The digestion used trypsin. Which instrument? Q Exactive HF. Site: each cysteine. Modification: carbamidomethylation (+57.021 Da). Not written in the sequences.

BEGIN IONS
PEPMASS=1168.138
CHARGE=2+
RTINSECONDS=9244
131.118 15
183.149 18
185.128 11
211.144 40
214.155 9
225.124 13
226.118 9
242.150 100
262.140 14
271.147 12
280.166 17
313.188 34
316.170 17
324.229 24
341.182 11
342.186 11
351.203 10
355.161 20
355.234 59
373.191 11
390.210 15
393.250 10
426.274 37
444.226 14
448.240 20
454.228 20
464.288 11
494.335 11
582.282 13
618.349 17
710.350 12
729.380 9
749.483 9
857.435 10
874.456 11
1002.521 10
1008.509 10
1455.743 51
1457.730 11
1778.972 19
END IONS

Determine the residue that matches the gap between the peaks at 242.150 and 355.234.
The step is 113.084; leucine or isoleucine (L/I) has residue mass 113.084 and matches it.

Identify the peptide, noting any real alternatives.
LQLAMPLLPQEVQQQGISVDK (0.99)

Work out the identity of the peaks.
262.14 → y2
448.24 → y4
618.35 → y6
874.46 → y8
1002.52 → y9
1455.74 → y13
1778.97 → y16
242.15 → b2
355.23 → b3
426.27 → b4
729.38 → y7-NH3
857.44 → y8-NH3
225.12 → b2-NH3
214.16 → a2
183.15 → PL-CO internal
185.13 → LA internal
211.14 → PL internal
226.12 → PQ internal
313.19 → QLA internal
316.17 → LAM internal
324.23 → PLL internal
342.19 → MPL internal
355.16 → PQE internal
444.23 → QLAM internal
454.23 → PQEV internal
710.35 → PQEVQQ internal